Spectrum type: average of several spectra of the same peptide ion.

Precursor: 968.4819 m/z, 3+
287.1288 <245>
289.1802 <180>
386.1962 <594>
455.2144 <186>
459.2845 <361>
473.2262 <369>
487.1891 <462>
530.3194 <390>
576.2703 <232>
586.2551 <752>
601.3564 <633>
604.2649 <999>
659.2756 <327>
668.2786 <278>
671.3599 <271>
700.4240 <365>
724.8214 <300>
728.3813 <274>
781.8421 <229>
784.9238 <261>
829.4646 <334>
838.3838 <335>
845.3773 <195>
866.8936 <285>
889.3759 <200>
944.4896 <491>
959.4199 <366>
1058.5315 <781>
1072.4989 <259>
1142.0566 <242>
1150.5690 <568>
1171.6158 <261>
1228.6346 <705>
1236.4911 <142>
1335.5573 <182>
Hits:
  SGAAVSMPGMMDTVLNLGLNDEVAAGLAAK	70%
  SGAAVSMPGMMDTVLNLGLNDQ[Deamidated]VAAGLAAK	20%
Peak assignments (top candidate): 287.1288 b4; 289.1802 y3; 386.1962 b5; 455.2144 b6-H2O; 459.2845 y5; 473.2262 b6; 530.3194 y6; 576.2703 a7; 586.2551 b7-H2O; 601.3564 y7; 604.2649 b7; 671.3599 y14^2; 700.4240 y8; 728.3813 y15^2; 784.9238 y16^2; 829.4646 y9; 889.3759 b10; 944.4896 y10; 1058.5315 y11; 1142.0566 y23-NH3^2; 1150.5690 y23^2; 1171.6158 y12; 1228.6346 y13; 1236.4911 b13; 1335.5573 b14

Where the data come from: The sample was prepared from Zea mays. Fragmentation mode: CID.